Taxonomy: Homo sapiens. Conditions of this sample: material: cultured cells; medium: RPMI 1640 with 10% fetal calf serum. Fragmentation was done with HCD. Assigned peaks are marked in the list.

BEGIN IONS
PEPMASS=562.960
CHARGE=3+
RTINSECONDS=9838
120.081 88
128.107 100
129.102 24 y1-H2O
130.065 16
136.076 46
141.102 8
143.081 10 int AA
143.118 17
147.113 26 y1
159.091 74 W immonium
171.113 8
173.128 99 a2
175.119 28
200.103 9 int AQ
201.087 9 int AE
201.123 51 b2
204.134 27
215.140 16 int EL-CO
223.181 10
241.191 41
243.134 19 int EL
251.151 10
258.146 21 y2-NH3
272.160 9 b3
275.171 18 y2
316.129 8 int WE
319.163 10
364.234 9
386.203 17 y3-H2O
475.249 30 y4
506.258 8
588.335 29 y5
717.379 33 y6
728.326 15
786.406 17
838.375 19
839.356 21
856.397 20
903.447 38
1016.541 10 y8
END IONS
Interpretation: SLAAAQELWELAEQK
Estimated probability: 99%
Calculated mass: 1685.8625 Da
Bonds covered: 8 of 14
Protein match: Biliverdin reductase A (BLVRA, P53004)
Residues: 103-117
Species: Homo sapiens
Residues the ladder does not order: S1-L2, A4-E7, L8-W9, A12-E13